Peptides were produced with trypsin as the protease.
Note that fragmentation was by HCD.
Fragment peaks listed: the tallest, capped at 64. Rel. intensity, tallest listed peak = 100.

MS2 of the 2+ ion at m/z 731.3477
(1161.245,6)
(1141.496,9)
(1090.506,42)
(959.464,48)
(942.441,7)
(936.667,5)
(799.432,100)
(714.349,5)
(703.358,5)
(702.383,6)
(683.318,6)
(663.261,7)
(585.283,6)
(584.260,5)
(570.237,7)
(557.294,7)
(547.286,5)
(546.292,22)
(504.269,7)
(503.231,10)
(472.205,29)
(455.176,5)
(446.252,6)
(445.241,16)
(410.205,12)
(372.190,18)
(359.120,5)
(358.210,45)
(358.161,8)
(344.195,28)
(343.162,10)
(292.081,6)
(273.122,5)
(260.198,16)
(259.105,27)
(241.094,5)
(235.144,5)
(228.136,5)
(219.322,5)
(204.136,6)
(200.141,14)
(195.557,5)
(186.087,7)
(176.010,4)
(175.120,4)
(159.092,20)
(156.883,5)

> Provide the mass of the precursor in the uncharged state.
M = (m/z − 1.00728) × 2 = 1460.681 Da.

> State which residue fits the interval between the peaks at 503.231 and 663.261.
The peaks are 160.030 apart, matching cysteine (C) with carbamidomethylation with residue mass 160.031.

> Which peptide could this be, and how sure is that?
GSNIMC(cam)PGVTSPGGK
Estimated confidence: 0.99

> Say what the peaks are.
y2 (204.14), y4 (358.21), y5 (445.24), y6 (546.29), y8 (702.38), y9 (799.43), y10 (959.46), y11 (1090.51), b3 (259.11), b4 (372.19), b5 (503.23), b6 (663.26), y10-NH3 (942.44), b3-H2O (241.09), a4 (344.20), internal NI-CO (200.14), internal NI (228.14), internal MC(cam) (292.08), internal TSPG (343.16)

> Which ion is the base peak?
It is y9 at m/z 799.432: the last 9 residues (PGVTSPGGK), charge 1+.

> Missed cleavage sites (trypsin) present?
Count: 0.

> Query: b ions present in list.
b3, b4, b5 and b6.

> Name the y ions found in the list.
y2, y4, y5, y6, y8, y9, y10 and y11.